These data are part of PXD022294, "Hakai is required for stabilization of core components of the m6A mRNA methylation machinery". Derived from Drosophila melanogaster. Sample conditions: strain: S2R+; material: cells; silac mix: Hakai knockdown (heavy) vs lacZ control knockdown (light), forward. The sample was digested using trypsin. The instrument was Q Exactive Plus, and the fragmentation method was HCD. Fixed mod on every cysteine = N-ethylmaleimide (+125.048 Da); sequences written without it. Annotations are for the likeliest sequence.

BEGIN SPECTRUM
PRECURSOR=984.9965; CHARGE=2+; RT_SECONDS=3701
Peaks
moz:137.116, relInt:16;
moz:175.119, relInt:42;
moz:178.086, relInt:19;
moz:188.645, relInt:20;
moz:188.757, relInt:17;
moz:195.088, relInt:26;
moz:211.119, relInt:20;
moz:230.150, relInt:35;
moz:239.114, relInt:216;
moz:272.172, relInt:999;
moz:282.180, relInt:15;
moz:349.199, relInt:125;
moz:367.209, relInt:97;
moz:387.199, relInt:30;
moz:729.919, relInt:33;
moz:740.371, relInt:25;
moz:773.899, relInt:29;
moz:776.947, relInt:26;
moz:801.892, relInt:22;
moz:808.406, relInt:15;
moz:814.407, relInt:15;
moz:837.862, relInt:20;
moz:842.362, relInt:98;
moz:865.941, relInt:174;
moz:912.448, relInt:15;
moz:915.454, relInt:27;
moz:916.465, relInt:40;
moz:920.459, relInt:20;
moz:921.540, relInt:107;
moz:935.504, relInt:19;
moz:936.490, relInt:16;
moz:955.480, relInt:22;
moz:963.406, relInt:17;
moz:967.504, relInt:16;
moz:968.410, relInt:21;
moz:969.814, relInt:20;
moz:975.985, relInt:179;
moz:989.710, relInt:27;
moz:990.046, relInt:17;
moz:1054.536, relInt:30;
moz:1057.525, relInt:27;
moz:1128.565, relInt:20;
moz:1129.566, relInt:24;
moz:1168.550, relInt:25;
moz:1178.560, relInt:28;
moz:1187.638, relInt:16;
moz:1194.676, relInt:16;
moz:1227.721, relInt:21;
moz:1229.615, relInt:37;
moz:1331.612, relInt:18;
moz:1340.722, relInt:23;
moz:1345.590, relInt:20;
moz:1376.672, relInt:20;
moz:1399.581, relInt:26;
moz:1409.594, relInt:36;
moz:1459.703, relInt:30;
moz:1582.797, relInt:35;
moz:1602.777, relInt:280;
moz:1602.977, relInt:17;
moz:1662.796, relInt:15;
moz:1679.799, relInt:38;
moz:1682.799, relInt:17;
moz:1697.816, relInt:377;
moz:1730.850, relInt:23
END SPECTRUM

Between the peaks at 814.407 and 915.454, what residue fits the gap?
Delta = 101.047; match: threonine (T) (residue mass 101.048).

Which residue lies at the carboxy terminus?
Arginine, written R.

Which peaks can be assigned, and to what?
175.119 (y_1 +R), 272.172 (y_2 +P), 387.199 (y_3 +D), 814.407 (y_7), 915.454 (y_8 +T), 1057.525 (y_10 +AA), 1128.565 (y_11 +A), 1229.615 (y_12 +T), 1376.672 (y_13 +F), 1602.777 (y_15 +PE), 801.892 (y_15^2+), 865.941 (y_16^2+ +K), 916.465 (y_17^2+ +T), 239.114 (b_2 +HT), 367.209 (b_3 +K), 740.371 (b_6 +PEF), 1054.536 (b_10), 1582.797 (b_15), 1697.816 (b_16 +D), 349.199 (b_3-H2O), 1679.799 (b_16-H2O), 211.119 (a_2), 975.985 (p-H2O^2+), 230.150 (int(TK)), 1129.566 (y_11 isotope)

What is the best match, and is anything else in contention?
HTKPEFTAAATALQDDPR
Confidence: confident, 99%

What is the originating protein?
SD08104p (CG9302, Q960C0), residues 430 to 447 (shared; other genes: 1).

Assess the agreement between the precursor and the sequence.
The mass error is +4.2 ppm, as the calculated m/z is 984.9923.

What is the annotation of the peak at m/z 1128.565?
m/z 1128.565 corresponds to y_11, i.e. the last 11 residues (AAATALQDDPR), charge 1+.

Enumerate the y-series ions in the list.
y1, y2, y3, y7, y8, y10, y11, y12, y13, y15, y16 and y17.